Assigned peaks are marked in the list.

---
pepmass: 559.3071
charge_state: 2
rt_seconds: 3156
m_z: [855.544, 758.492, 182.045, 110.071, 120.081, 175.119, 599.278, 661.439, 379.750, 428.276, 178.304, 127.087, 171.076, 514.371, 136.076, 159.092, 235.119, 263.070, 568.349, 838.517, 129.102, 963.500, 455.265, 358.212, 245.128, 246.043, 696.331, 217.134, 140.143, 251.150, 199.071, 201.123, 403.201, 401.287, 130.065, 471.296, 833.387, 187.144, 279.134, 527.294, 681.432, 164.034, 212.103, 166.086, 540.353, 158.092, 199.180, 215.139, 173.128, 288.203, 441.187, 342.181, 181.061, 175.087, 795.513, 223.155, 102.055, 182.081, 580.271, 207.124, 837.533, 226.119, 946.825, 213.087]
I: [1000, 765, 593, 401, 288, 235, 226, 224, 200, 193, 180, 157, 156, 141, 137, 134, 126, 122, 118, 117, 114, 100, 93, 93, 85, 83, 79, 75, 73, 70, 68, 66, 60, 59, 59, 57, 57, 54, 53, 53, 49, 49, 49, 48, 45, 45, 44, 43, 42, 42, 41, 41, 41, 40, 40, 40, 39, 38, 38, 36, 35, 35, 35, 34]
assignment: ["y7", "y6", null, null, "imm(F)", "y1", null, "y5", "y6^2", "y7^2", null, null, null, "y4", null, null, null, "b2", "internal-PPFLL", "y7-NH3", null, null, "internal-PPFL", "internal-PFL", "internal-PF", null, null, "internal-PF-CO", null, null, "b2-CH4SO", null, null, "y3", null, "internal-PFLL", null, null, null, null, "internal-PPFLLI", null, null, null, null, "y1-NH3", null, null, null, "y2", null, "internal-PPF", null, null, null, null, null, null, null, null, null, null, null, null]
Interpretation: DM(+15.99)PPFLLIR
Confidence in the match: almost certain
Chemical formula: C52H84N12O13S; Calculated mass: 1116.6002 Da; Cleavages seen: 7 of 8; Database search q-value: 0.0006; Order taken from the database: D1-M2

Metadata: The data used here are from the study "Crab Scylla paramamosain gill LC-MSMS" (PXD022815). Species sampled: Scylla paramamosain. Proteins were proteolysed with trypsin. Setup: Orbitrap Fusion Lumos, HCD.